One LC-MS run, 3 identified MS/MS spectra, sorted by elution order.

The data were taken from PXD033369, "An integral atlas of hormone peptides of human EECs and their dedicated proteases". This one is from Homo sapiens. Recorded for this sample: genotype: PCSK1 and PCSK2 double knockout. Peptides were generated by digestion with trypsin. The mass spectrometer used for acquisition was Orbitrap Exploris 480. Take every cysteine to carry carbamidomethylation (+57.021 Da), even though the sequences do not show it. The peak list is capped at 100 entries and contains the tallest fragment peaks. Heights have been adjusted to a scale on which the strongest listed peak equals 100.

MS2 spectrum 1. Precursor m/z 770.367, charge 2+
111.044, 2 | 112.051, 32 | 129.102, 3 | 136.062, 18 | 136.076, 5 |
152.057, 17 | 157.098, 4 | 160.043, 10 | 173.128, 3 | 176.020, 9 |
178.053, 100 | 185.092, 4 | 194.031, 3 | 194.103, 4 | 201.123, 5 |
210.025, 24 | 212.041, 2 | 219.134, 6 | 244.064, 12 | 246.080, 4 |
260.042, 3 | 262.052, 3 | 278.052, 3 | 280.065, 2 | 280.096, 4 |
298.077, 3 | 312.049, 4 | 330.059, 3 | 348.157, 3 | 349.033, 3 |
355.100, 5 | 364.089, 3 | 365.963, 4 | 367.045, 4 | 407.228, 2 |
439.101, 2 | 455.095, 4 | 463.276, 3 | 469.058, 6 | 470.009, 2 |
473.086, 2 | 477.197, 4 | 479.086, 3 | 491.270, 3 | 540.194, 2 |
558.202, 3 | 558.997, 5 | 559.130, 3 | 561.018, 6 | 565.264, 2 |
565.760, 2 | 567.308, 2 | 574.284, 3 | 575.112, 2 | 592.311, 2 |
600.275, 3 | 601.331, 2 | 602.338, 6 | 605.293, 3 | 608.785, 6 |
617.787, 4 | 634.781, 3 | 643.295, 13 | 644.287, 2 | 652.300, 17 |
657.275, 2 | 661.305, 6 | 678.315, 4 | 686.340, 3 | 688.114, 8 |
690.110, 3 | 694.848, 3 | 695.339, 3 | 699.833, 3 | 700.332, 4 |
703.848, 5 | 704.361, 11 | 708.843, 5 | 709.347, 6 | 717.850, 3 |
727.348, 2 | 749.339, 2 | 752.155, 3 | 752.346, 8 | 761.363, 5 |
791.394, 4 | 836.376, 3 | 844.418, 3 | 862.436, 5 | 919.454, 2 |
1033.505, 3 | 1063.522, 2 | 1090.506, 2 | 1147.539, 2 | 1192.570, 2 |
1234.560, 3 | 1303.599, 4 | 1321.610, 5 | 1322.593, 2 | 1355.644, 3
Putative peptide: SPYEKVSAGNGGSSLS - 99%
Modifications: none
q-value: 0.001
Precursor neutral mass: 1538.719 Da
Order not shown by the fragments: S1-P2
Peak labels: 652.300 is b14-H2O^2; 704.361 is b6; 608.785 is b13-H2O^2; 709.347 is b15-NH3^2; 661.305 is b14^2; 219.134 is y2; 1321.610 is b14; 708.843 is b15-H2O^2; 136.076 is imm(Y); 761.363 is p-H2O^2; 201.123 is y2-H2O; 862.436 is b8; 157.098 is a2; 477.197 is b4; 1303.599 is b14-H2O; 617.787 is b13^2; 678.315 is y8; 791.394 is b7; 185.092 is b2; 1033.505 is b10; 686.340 is b6-H2O; 605.293 is b5; 1234.560 is b13; 717.850 is b15^2; 348.157 is b3; 836.376 is y10; 1355.644 is y14; 844.418 is b8-H2O; 1147.539 is b12; 565.760 is b12-NH3^2; 919.454 is b9; 1063.522 is y12; 565.264 is b12-H2O^2; 749.339 is y9; 1192.570 is y13; 1090.506 is b11

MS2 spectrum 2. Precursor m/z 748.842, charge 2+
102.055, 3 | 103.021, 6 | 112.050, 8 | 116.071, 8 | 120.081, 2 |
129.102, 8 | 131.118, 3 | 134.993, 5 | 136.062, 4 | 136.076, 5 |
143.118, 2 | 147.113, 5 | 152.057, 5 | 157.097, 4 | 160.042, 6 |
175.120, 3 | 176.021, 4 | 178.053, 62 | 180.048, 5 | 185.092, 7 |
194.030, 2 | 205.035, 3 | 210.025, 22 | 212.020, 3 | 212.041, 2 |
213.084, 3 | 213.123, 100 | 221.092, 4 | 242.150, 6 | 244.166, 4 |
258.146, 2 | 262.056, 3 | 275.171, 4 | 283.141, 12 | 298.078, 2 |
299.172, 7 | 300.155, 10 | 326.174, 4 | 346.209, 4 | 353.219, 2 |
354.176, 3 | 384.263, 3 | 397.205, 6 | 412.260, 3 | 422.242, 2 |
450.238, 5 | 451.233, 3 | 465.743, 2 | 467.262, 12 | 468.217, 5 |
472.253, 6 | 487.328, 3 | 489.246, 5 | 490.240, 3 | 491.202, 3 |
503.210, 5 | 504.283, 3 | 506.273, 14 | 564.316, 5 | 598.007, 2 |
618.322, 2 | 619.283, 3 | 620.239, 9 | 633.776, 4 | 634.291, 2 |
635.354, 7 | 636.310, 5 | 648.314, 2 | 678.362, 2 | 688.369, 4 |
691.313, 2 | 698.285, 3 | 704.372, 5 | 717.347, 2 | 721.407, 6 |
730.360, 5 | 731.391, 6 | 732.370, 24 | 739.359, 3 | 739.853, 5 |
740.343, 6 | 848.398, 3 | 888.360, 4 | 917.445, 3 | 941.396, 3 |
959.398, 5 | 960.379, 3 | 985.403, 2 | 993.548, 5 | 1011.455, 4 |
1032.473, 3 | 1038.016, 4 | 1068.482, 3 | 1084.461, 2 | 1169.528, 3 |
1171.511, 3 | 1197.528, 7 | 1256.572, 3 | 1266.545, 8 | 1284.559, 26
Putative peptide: DPIAKYCYGESPP - 99%
Modifications: only the fixed ones
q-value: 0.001
Precursor neutral mass: 1495.669 Da
Order not shown by the fragments: D1-P2, K5-Y6
Peak labels: 213.123 is y2; 1284.559 is b11; 300.155 is y3; 116.071 is y1; 1266.545 is b11-H2O; 185.092 is a2; 1197.528 is b10; 397.205 is b4; 136.076 is imm(Y); 326.174 is b3; 1011.455 is b8; 633.776 is b11-H2O^2; 688.369 is b6; 1169.528 is a10; 1171.511 is y10; 1068.482 is b9; 848.398 is b7; 213.084 is b2; 102.055 is imm(E); 634.291 is y11-NH3^2; 691.313 is b12^2

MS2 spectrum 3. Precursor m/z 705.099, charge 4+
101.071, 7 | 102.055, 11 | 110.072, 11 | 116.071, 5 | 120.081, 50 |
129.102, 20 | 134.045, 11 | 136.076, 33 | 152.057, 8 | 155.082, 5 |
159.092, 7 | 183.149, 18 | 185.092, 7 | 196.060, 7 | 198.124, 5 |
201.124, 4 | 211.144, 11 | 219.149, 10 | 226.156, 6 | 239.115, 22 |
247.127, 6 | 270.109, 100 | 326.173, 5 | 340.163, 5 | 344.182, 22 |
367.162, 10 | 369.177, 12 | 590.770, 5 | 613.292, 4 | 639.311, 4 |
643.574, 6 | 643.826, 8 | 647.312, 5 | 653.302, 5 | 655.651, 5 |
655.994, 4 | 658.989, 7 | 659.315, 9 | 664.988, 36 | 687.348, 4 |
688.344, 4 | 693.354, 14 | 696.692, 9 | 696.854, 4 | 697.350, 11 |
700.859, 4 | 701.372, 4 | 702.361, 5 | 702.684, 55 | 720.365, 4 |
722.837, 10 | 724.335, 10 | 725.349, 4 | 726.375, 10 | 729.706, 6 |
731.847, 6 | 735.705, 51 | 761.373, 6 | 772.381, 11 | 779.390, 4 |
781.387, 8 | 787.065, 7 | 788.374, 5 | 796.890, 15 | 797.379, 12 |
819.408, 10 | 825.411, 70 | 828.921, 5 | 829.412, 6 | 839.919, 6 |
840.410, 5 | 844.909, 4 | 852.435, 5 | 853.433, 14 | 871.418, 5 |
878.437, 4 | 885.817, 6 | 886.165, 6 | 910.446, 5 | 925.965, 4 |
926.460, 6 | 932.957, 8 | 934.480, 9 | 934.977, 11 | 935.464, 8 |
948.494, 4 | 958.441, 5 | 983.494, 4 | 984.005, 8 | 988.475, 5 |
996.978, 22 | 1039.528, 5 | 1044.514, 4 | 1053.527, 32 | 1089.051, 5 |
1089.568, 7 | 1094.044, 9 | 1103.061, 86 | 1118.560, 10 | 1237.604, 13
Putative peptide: THTQGQAFSLSVFHHWQIVPGDPLD - 99%
Modifications: none
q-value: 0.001
Precursor neutral mass: 2816.367 Da
Order not shown by the fragments: T1-H2, Q4-Q6, L10-H15, P20-G21
Peak labels: 270.109 is int PGD; 1103.061 is b19^2; 825.411 is b22^3; 702.684 is b18^3; 735.705 is b19^3; 120.081 is imm(F); 664.988 is b17^3; 1053.527 is b18^2; 344.182 is y3; 239.115 is b2; 996.978 is b17^2; 183.149 is int PL-CO; 1237.604 is b22^2; 369.177 is int VPGD; 110.072 is imm(H); 772.381 is y13-NH3^2; 134.045 is y1; 211.144 is int PL; 367.162 is int PGDP; 724.335 is b7; 1094.044 is b19-H2O^2; 932.957 is b16^2; 159.092 is imm(W); 787.065 is b21^3; 101.071 is imm(Q); 839.919 is b15^2; 247.127 is y2; 871.418 is b8; 340.163 is b3; 988.475 is b17-NH3^2; 958.441 is b9; 653.302 is b6; 155.082 is int PG; 326.173 is y3-H2O; 613.292 is y6; 1044.514 is b18-H2O^2; 201.124 is int SL